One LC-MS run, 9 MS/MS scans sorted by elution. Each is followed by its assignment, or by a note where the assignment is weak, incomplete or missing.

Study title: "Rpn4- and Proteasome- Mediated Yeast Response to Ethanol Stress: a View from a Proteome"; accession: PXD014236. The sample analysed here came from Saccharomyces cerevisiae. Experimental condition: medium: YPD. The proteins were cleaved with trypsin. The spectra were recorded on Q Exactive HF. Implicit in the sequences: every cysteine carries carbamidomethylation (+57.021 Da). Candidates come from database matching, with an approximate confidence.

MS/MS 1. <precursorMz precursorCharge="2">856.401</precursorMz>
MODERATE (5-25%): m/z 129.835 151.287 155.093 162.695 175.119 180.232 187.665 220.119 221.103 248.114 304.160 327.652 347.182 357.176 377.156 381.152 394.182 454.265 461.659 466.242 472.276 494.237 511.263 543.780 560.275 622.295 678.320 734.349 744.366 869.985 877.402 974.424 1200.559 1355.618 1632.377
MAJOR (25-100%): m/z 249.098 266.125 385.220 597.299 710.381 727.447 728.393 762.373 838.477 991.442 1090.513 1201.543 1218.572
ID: IDQHQVNDTTQQER
Posterior probability: 99%
Not ruled out: nothing close
Formula: C68H110N24O28
Bonds covered: 9 of 13
From protein: Nuclear segregation protein BFR1 (BFR1, P38934)
Taxon: Saccharomyces cerevisiae
Peptide ends: one end was not made by the enzyme
Identified fragments: y1 (175.119), y2 (304.160), b3 (357.176), DQH internal (381.152), QHQ internal (394.182), a4 (466.242), b4 (494.237), y4 (560.275), b5 (622.295), y11++ (678.320), y6-H2O (744.366), y6 (762.373), y7 (877.402), y8-NH3 (974.424), y8 (991.442), y9 (1090.513), y10-H2O (1200.559), y10-NH3 (1201.543), y10 (1218.572), y11 (1355.618)

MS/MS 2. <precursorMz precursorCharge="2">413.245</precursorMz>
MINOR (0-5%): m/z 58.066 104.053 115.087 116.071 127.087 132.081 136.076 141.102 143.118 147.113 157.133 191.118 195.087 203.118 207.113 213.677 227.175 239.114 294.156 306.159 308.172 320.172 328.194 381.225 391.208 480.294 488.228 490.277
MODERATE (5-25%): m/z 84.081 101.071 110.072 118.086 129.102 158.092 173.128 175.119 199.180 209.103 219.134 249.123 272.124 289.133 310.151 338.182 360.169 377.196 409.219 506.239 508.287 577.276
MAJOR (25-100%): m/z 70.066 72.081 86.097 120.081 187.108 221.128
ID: VTHAVVTV
Posterior probability: 80%
Not ruled out: nothing close
Identified fragments: V immonium (72.081), H immonium (110.072), y1 (118.086), a2 (173.128), y2 (219.134), HAV internal (308.172), THA internal (310.151), b3-H2O (320.172), b3 (338.182), a4 (381.225), b4-H2O (391.208), b4 (409.219), a5 (480.294), b5-H2O (490.277), b5 (508.287)

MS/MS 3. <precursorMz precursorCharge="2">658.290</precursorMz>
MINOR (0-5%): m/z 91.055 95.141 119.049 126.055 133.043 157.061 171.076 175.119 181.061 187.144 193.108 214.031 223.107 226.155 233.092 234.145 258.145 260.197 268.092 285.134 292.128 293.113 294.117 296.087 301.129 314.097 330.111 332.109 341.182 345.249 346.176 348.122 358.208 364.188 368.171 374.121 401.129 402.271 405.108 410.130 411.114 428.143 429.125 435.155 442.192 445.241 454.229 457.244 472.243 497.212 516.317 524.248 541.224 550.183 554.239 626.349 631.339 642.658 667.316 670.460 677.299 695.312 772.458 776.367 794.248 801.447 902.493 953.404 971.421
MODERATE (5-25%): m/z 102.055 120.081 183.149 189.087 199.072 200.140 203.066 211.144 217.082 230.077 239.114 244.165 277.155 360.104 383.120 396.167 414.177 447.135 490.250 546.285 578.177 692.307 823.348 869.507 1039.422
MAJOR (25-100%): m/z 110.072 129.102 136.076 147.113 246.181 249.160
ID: LYSEMSDEDVK
Posterior probability: 99%
Not ruled out: nothing close
Formula: C55H86N12O23S
Bonds covered: 7 of 10
From protein: Elongation factor 2 (EFT1, P32324)
Taxon: Saccharomyces cerevisiae
Peptide ends: one end was not made by the enzyme
Identified fragments: E immonium (102.055), y1-H2O (129.102), Y immonium (136.076), y1 (147.113), y2 (246.181), a2 (249.160), b2 (277.155), SDE-H2O internal (314.097), SEM-H2O internal (330.111), SDE internal (332.109), b3-H2O (346.176), SEM internal (348.122), DED internal (360.104), b3 (364.188), SEMS internal (435.155), SDED internal (447.135), y4-H2O (472.243), y4 (490.250), y6 (692.307), y7 (823.348), y9 (1039.422)

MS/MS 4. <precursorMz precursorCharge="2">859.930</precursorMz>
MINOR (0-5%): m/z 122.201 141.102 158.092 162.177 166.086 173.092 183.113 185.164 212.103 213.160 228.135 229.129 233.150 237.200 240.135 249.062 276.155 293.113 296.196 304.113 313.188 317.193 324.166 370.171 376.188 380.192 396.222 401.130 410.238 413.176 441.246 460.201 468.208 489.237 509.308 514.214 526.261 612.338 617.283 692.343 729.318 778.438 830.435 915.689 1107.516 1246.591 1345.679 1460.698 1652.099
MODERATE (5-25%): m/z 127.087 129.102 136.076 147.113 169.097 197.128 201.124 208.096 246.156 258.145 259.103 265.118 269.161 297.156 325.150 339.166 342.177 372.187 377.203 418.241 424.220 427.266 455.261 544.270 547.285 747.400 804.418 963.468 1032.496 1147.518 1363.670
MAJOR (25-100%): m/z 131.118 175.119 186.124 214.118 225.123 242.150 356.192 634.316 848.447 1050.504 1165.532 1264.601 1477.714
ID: IQNVVDSDTISETAAR
Posterior probability: 99%
Not ruled out: nothing close
Formula: C70H119N21O29
Bonds covered: 14 of 15
From protein: Heat shock protein 104 (HSP104, P31539)
Taxon: Saccharomyces cerevisiae
Peptide ends: one end was not made by the enzyme
Identified fragments: y1-NH3 (158.092), TA internal (173.092), y1 (175.119), IS-H2O internal (183.113), NV-CO internal (186.124), IS internal (201.124), NV internal (214.118), b2-NH3 (225.123), y2-NH3 (229.129), b2 (242.150), y2 (246.156), SDT internal (304.113), NVV internal (313.188), y3 (317.193), b3-NH3 (339.166), QNV internal (342.177), b3 (356.192), y4 (418.241), a4 (427.266), QNVV internal (441.246), b4 (455.261), y5 (547.285), y6-NH3 (617.283), y6 (634.316), y7 (747.400), y8-H2O (830.435), y8 (848.447), y9 (963.468), y10-H2O (1032.496), y10 (1050.504), y11-H2O (1147.518), y11 (1165.532), y12-H2O (1246.591), y12 (1264.601), y13 (1363.670), y14-NH3 (1460.698), y14 (1477.714)

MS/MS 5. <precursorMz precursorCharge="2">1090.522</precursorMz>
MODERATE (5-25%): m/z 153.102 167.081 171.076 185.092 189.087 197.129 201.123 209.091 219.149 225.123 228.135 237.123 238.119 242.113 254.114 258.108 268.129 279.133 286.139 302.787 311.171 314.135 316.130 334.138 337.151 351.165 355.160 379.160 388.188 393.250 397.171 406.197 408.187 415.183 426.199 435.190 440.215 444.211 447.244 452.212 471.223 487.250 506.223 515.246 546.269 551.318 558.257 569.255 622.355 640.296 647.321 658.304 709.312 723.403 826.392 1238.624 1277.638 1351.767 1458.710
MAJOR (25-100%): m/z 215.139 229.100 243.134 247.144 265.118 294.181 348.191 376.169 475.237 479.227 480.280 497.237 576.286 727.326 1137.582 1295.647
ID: ELYTSQYGTPSTETAASVFK
Posterior probability: 99%
Not ruled out: nothing close
Formula: C97H146N22O35
Bonds covered: 12 of 19
From protein: Proteasome subunit beta type-1 (PRE3, P38624)
Taxon: Saccharomyces cerevisiae
Peptide ends: one end was not made by the enzyme
Identified fragments: a2 (215.139), b2-H2O (225.123), b2 (243.134), TPS-H2O internal (268.129), TPS internal (286.139), y2 (294.181), SQY internal (379.160), b3-H2O (388.188), y3 (393.250), b3 (406.197), PSTE internal (415.183), y4 (480.280), y5 (551.318), y6 (622.355), y7 (723.403), y11 (1137.582), y12 (1238.624), y13-H2O (1277.638), y13 (1295.647), y14 (1458.710)

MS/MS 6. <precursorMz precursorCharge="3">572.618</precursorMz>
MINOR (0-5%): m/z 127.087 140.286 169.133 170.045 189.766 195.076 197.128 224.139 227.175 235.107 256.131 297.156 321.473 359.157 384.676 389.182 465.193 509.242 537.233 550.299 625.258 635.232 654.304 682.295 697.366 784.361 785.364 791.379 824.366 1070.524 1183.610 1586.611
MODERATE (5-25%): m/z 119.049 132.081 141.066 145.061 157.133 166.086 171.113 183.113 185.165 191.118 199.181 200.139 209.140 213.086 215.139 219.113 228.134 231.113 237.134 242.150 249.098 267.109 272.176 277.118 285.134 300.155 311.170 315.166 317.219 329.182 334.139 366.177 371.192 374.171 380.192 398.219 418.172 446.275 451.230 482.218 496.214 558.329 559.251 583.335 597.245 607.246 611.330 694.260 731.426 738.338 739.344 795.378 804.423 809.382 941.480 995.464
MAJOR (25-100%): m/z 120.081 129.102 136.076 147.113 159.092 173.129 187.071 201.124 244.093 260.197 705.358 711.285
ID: AGGEFALEHVSGDWLK
Posterior probability: 99%
Not ruled out: nothing close
Formula: C78H114N20O24
Bonds covered: 8 of 15
From protein: Mitochondrial protein import protein MAS5 (YDJ1, P25491)
Taxon: Saccharomyces cerevisiae
Peptide ends: one end was not made by the enzyme
Identified fragments: F immonium (120.081), y1-H2O (129.102), y1 (147.113), W immonium (159.092), GGE internal (244.093), y2 (260.197), GEF internal (334.139), VSGD internal (359.157), EHV internal (366.177), LEH internal (380.192), y3 (446.275), ALEH internal (451.230), y6 (705.358), b15++ (785.364), y7 (804.423), y8 (941.480), y9 (1070.524), y10 (1183.610)

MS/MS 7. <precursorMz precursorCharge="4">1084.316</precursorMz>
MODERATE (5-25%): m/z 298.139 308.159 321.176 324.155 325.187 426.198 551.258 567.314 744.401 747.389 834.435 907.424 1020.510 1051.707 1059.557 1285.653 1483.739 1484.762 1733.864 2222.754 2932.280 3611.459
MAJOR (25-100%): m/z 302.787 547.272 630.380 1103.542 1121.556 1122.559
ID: EVAHNVQELTPQVEAVTPLINEPEPLPTPEAQISIPESSK via the M+3 peak
Posterior probability: 90%
Not ruled out: nothing close
Formula: C191H308N48O66
Bonds covered: 10 of 39
From protein: Cruciform DNA-recognizing protein 1 (CRP1, P38845)
Taxon: Saccharomyces cerevisiae
Identified fragments: PEA internal (298.139), y3 (321.176), PEP internal (324.155), PQV internal (325.187), PEAQ internal (426.198), y5 (547.272), b5 (551.258), PLINE internal (567.314), y7 (747.389), b8 (907.424), b9 (1020.510), y10 (1059.557), b10-H2O (1103.542), b10 (1121.556), b10 M+1 (1122.559), y12 (1285.653), y14 (1483.739), y28-NH3++ (1484.762)

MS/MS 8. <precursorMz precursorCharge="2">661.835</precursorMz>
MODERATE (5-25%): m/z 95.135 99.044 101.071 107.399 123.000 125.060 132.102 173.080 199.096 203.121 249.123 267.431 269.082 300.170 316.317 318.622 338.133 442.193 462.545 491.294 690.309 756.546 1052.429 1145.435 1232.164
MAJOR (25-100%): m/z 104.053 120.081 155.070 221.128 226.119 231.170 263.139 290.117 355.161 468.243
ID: TFSPQEISAMVL
Posterior probability: 75%
Not ruled out: nothing close
Identified fragments: Q immonium (101.071), M immonium (104.053), F immonium (120.081), y1 (132.102), a2 (221.128), y2 (231.170), b2 (249.123), SAM internal (290.117), PQE internal (355.161), SPQE internal (442.193), PQEI internal (468.243), b6 (690.309)

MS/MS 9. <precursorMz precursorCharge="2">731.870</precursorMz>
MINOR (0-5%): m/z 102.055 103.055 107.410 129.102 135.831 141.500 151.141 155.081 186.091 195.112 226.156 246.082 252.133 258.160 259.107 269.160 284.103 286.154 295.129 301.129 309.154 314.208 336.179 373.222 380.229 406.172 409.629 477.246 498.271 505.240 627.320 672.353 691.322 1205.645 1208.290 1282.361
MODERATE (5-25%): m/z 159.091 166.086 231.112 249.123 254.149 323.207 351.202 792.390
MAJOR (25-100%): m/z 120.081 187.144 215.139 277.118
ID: TIVWNGPPGVFEF
Posterior probability: 60%
Not ruled out: nothing close
Identified fragments: E immonium (102.055), F immonium (120.081), GP internal (155.081), W immonium (159.091), y1 (166.086), a2 (187.144), PP internal (195.112), b2 (215.139), GPP internal (252.133), PGV internal (254.149), VW-CO internal (258.160), y2-H2O (277.118), VW internal (286.154), y2 (295.129), WN internal (301.129), GPPG internal (309.154), b3 (314.208), PPGV internal (351.202), PPGVF internal (498.271), y7 (792.390)